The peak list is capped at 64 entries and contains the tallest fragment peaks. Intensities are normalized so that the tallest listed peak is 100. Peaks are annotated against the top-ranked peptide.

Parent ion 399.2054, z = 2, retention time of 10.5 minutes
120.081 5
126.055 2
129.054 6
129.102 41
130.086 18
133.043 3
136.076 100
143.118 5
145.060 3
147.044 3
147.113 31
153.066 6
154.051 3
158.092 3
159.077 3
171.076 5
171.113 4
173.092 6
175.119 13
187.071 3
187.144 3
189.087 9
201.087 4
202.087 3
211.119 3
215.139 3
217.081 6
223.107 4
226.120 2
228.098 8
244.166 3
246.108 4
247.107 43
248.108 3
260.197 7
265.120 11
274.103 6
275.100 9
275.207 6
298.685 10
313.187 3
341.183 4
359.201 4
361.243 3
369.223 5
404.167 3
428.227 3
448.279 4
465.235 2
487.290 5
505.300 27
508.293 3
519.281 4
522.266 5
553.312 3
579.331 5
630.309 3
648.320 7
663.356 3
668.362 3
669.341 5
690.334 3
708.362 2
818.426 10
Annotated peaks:
* 147.113 = y1 +K
* 260.197 = y2 +I
* 361.243 = y3 +T
* 448.279 = y4 +S
* 505.300 = y5 +G
* 668.362 = y6 +Y
* 129.102 = y1-H2O
* 130.086 = y1-NH3
* 487.290 = y5-H2O
* 275.100 = b2-H2O
* 265.120 = a2
* 145.060 = internal-GS
* 171.076 = internal-ST-H2O
* 187.144 = internal-TI-CO
* 189.087 = internal-ST
* 215.139 = internal-TI
* 228.098 = internal-GST-H2O
* 246.108 = internal-GST
* 136.076 = immonium Y
Call: EYGSTIK (99%)
Molecular formula: C35H56N8O13; Share of listed intensity explained: 55%; Bond coverage: 6 of 6; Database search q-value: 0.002; Observed mass: 796.396 Da; Order taken from the database: none

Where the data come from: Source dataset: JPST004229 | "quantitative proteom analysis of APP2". Species: Arabidopsis thaliana. The study examines how Rubisco large subunit (RbcL) in Arabidopsis is processed at its N-terminus by chloroplast aminopeptidases (MetAP1C, AMPP2) and the acetyltransferase GNAT7. It asks how disrupting this pathway affects Rubisco assembly, stimulation and stability. This dataset is a quantitative proteome analysis related to AMPP2. Enzyme used for proteolysis: trypsin. Instrument and fragmentation method: Orbitrap Exploris 480, HCD.